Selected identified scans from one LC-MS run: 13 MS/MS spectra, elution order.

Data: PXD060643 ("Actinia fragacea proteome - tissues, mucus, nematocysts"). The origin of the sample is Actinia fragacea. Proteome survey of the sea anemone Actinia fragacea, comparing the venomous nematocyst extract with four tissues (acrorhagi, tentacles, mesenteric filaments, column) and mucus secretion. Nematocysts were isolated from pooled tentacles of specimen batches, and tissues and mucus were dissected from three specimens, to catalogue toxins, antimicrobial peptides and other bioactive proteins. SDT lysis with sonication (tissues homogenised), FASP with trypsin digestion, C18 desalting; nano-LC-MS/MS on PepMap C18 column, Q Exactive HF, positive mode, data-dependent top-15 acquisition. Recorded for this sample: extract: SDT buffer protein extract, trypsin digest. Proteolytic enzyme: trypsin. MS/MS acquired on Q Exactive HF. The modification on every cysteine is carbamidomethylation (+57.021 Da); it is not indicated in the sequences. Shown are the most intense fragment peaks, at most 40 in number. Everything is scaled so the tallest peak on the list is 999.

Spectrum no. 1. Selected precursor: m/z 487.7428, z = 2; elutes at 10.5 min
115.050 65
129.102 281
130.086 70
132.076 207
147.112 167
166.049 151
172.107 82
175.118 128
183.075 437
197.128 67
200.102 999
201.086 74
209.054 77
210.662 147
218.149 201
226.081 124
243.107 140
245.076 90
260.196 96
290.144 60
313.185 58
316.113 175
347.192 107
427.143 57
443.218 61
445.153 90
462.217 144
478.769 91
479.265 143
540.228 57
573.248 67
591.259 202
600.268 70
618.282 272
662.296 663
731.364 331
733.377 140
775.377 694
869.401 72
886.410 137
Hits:
1) AQIAEDEAK (confident)
Peak labels: 200.102 is b2, 775.377 is y7, 662.296 is y6, 183.075 is b2-NH3, 129.102 is y1-H2O, 591.259 is y5, 218.149 is y2, 316.113 is internal AED, 147.112 is y1, 462.217 is y4, 886.410 is y8-NH3, 347.192 is y3, 445.153 is internal AEDE, 245.076 is internal ED, 172.107 is a2, 201.086 is internal AE, 130.086 is y1-NH3, 573.248 is y5-H2O, 443.218 is y8-H2O^2, 313.185 is b3

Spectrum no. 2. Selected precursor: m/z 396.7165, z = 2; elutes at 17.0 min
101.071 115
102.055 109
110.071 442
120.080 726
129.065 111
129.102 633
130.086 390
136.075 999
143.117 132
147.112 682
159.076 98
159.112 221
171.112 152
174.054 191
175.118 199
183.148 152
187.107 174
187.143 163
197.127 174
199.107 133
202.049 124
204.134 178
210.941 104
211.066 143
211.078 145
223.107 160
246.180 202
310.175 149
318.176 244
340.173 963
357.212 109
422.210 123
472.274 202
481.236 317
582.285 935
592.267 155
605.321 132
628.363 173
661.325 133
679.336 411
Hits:
1) LPTYNGK (confident)
Peak labels: 136.075 is imm. Y, 340.173 is y6^2, 582.285 is y5, 147.112 is y1, 129.102 is y1-H2O, 679.336 is y6, 130.086 is y1-NH3, 481.236 is y4, 318.176 is y3, 204.134 is y2, 187.107 is y2-NH3, 171.112 is internal PT-CO, 183.148 is a2, 199.107 is internal PT, 661.325 is y6-H2O

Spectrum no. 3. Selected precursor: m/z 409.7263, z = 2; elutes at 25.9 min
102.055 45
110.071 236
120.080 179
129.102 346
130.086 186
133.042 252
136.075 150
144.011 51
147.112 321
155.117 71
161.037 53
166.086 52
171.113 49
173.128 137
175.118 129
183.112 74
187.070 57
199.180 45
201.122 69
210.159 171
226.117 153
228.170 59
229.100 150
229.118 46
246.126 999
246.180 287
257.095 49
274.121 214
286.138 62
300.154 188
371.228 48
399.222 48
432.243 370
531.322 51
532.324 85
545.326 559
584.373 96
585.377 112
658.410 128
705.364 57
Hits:
1) CIIDAVK (confident)
Peak labels: 246.126 is a2, 545.326 is y5, 432.243 is y4, 129.102 is y1-H2O, 147.112 is y1, 246.180 is y2, 133.042 is a1, 274.121 is b2, 300.154 is internal IDA, 130.086 is y1-NH3, 658.410 is y6, 201.122 is internal ID-CO, 286.138 is internal DAV, 228.170 is y2-H2O, 187.070 is internal DA, 171.113 is internal AV, 399.222 is internal IDAV, 229.118 is internal ID

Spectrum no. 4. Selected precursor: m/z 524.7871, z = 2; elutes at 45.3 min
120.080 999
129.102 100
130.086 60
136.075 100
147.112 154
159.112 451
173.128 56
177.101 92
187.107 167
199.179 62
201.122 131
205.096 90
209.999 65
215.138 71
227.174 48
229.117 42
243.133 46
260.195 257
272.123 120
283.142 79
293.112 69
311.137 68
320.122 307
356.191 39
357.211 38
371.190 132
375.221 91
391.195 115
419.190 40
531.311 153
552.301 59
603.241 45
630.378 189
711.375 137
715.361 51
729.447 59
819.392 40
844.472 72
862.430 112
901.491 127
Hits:
1) FGDVVGVDIK (confident)
Peak labels: 120.080 is imm. F, 320.122 is b3, 260.195 is y2, 630.378 is y6, 147.112 is y1, 531.311 is y5, 371.190 is internal GDVV, 201.122 is internal DI-CO, 901.491 is y9, 272.123 is internal GDV, 391.195 is a4, 129.102 is y1-H2O, 177.101 is a2, 375.221 is y3, 205.096 is b2, 844.472 is y8, 130.086 is y1-NH3, 729.447 is y7, 229.117 is internal DI, 419.190 is b4, 357.211 is y3-H2O

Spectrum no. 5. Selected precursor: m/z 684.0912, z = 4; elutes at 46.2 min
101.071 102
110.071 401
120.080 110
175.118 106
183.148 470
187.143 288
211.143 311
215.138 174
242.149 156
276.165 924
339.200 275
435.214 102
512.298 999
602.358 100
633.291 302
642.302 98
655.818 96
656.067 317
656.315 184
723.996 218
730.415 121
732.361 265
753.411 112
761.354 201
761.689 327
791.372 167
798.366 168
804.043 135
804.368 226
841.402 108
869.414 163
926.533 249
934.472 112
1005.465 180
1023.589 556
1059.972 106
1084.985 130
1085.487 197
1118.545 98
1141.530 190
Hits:
1) LPLQIEDASRPDTDELAHVNQDTR (fairly confident)
Peak labels: 276.165 is y2, 183.148 is a2, 110.071 is imm. H, 761.689 is y20^3 iso1, 211.143 is b2, 633.291 is y5, 339.200 is internal PLQ, 732.361 is y6, 761.354 is y20^3, 1085.487 is y19^2 iso1, 1141.530 is y20^2, 869.414 is y7, 804.043 is y21^3, 1084.985 is y19^2, 175.118 is y1, 435.214 is y7^2, 101.071 is imm. Q, 642.302 is y17^3, 655.818 is y23^4

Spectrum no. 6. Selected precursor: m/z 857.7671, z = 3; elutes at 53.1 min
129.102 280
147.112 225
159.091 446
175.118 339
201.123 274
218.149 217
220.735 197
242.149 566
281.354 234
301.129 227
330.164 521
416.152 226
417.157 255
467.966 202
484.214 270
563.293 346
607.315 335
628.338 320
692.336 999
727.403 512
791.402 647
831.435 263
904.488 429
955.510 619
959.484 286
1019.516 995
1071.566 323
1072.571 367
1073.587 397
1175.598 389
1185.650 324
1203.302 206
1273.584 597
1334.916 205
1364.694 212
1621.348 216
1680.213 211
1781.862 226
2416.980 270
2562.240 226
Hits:
1) LQVEHPITEM[Oxidation]TTGVDLVEQM[Oxidation]IR (fairly confident)
Peak labels: 692.336 is y5, 1019.516 is y8, 791.402 is y6, 955.510 is y8-CH4SO, 242.149 is b2, 727.403 is y6-CH4SO, 904.488 is y7, 1175.598 is y10, 563.293 is y4, 175.118 is y1, 607.315 is b5, 628.338 is y5-CH4SO

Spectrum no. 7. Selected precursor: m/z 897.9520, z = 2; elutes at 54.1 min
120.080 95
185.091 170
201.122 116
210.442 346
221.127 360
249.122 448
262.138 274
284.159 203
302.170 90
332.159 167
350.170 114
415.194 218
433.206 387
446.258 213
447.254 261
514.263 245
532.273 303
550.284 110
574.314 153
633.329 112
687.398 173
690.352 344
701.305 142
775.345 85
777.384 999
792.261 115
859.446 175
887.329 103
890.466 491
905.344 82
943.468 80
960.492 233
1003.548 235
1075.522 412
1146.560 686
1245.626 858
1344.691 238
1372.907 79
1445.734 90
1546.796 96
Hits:
1) TFTTVVADTGDIQAIDK (fairly confident)
Peak labels: 1245.626 is y12, 1146.560 is y11, 249.122 is b2, 1075.522 is y10, 433.206 is b4-H2O, 221.127 is a2, 532.273 is b5-H2O, 262.138 is y2, 1344.691 is y13, 960.492 is y9, 446.258 is y4, 284.159 is internal TTV-H2O, 859.446 is y8, 687.398 is y6, 332.159 is b3-H2O, 574.314 is y5, 201.122 is internal TV, 350.170 is b3, 550.284 is b5, 1546.796 is y15, 120.080 is imm. F, 302.170 is internal TTV, 1445.734 is y14, 943.468 is y9-NH3

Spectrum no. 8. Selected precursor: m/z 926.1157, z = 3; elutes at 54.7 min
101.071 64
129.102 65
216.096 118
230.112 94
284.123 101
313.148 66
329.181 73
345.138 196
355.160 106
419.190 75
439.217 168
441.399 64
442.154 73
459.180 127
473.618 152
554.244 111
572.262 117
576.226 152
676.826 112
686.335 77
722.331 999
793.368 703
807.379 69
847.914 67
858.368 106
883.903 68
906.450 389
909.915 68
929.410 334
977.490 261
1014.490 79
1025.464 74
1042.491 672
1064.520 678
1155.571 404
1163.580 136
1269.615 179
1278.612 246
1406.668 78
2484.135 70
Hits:
1) GATTFEHNAILNTQDVSAIAPADYEK (confident)
Peak labels: 722.331 is y6, 793.368 is y7, 1064.520 is y10, 1042.491 is b10, 1155.571 is b11, 906.450 is y8, 929.410 is b9, 977.490 is y9, 1278.612 is y12, 345.138 is internal TQD, 1269.615 is b12, 439.217 is y3, 576.226 is internal PADYE, 1163.580 is y11, 459.180 is internal NTQD, 216.096 is internal NT, 676.826 is b13-H2O^2, 554.244 is y4, 355.160 is internal APAD, 858.368 is b8, 284.123 is internal PAD, 230.112 is b3, 1014.490 is a10, 1406.668 is y13, 1025.464 is b10-NH3, 329.181 is internal LNT, 2484.135 is b24-NH3, 807.379 is b15^2, 847.914 is b16-H2O^2, 129.102 is y1-H2O, 101.071 is a2

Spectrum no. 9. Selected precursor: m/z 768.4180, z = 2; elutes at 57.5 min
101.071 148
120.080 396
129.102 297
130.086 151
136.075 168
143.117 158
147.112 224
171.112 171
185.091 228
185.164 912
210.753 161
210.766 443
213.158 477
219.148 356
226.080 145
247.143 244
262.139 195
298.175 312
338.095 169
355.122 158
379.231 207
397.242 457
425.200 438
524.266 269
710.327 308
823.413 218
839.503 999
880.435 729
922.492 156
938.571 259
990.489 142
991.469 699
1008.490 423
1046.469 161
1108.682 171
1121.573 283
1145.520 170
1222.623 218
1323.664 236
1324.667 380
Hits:
1) VLTTIQGIADVYDK (confident)
Peak labels: 185.164 is a2, 880.435 is y8, 991.469 is y9-NH3, 213.158 is b2, 397.242 is b4-H2O, 425.200 is y3, 1008.490 is y9, 1324.667 is y12 iso1, 710.327 is y6, 129.102 is y1-H2O, 1121.573 is y10, 524.266 is y4, 1323.664 is y12, 147.112 is y1, 1222.623 is y11, 823.413 is y7, 262.139 is y2, 171.112 is internal GI, 136.075 is imm. Y, 143.117 is internal GI-CO, 130.086 is y1-NH3, 101.071 is imm. Q, 990.489 is y9-H2O

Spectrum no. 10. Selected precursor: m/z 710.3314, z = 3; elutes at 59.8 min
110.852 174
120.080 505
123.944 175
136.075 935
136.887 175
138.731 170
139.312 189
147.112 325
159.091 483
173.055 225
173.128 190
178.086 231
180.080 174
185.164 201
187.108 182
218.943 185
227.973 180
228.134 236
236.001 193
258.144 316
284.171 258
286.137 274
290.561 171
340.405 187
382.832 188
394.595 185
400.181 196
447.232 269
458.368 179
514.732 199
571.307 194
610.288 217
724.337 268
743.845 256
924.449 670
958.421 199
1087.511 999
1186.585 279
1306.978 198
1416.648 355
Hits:
1) DGLGGGWANDVYSINYYHK (confident)
Peak labels: 1087.511 is y8, 136.075 is imm. Y, 924.449 is y7, 159.091 is imm. W, 147.112 is y1, 258.144 is a3, 1186.585 is y9, 286.137 is b3, 447.232 is y3, 724.337 is y5, 284.171 is y2, 743.845 is y12^2, 228.134 is internal IN, 173.055 is b2, 610.288 is y4, 400.181 is b5

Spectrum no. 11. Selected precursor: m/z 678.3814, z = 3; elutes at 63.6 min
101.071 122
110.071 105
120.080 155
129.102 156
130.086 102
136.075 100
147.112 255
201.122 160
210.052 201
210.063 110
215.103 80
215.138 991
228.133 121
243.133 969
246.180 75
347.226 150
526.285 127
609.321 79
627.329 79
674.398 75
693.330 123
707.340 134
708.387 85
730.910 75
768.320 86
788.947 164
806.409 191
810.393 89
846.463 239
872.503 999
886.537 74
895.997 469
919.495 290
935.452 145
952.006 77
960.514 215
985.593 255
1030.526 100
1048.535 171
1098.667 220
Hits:
1) IEVDVQNHLIPTLVDTVK (confident)
Peak labels: 872.503 is y8, 215.138 is a2, 243.133 is b2, 895.997 is y16^2, 147.112 is y1, 985.593 is y9, 846.463 is y15^2, 1098.667 is y10, 960.514 is y17^2, 1048.535 is b9, 788.947 is y14^2, 201.122 is internal TV, 129.102 is y1-H2O, 347.226 is y3, 935.452 is b8, 526.285 is internal PTLVD, 101.071 is imm. Q, 228.133 is internal VQ, 110.071 is imm. H, 130.086 is y1-NH3, 1030.526 is b9-H2O, 215.103 is internal VD, 627.329 is internal PTLVDT, 952.006 is y17-NH3^2, 246.180 is y2, 674.398 is y6, 730.910 is y13-NH3^2

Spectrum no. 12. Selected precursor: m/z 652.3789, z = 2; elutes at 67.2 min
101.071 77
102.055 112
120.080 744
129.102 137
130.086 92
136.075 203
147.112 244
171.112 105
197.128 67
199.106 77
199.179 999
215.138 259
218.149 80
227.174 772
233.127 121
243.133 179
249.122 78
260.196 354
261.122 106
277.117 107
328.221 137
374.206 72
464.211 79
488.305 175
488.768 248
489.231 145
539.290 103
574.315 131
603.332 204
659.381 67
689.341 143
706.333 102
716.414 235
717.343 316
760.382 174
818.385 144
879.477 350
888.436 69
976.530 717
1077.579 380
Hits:
1) LITPYLDLDIK (confident)
Peak labels: 199.179 is a2, 227.174 is b2, 976.530 is y8, 1077.579 is y9, 260.196 is y2, 879.477 is y7, 717.343 is internal PYLDLD, 215.138 is internal IT, 488.768 is y8^2, 147.112 is y1, 716.414 is y6, 603.332 is y5, 136.075 is imm. Y, 488.305 is y4, 489.231 is internal PYLD, 328.221 is b3, 129.102 is y1-H2O, 233.127 is internal PY-CO, 261.122 is internal PY, 171.112 is internal TP-CO, 539.290 is y9^2, 130.086 is y1-NH3, 199.106 is internal TP, 374.206 is internal PYL, 197.128 is internal IT-H2O

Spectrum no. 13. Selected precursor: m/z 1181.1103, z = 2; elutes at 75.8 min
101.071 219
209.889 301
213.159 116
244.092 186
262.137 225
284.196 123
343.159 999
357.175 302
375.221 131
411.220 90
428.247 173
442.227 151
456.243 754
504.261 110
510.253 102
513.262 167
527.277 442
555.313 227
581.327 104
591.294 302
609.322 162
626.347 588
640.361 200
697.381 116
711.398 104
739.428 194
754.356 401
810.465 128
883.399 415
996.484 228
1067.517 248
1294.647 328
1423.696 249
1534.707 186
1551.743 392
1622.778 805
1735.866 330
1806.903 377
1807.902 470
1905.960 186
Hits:
1) VDQIVAIAQELNALEYSEIDK (confident)
Peak labels: 343.159 is b3, 1622.778 is y14, 456.243 is b4, 626.347 is b6, 1807.902 is y16 iso1, 883.399 is y7, 754.356 is y6, 1551.743 is y13, 1806.903 is y16, 1735.866 is y15, 1294.647 is y11, 357.175 is internal DQI, 591.294 is y5, 1423.696 is y12, 1067.517 is y9, 996.484 is y8, 555.313 is b5, 262.137 is y2, 101.071 is imm. Q, 739.428 is b7, 1905.960 is y17, 244.092 is internal DQ, 1534.707 is y13-NH3, 428.247 is a4, 609.322 is b6-NH3, 442.227 is internal IAQE, 375.221 is y3, 810.465 is b8, 284.196 is internal IVA, 213.159 is internal IV, 504.261 is y4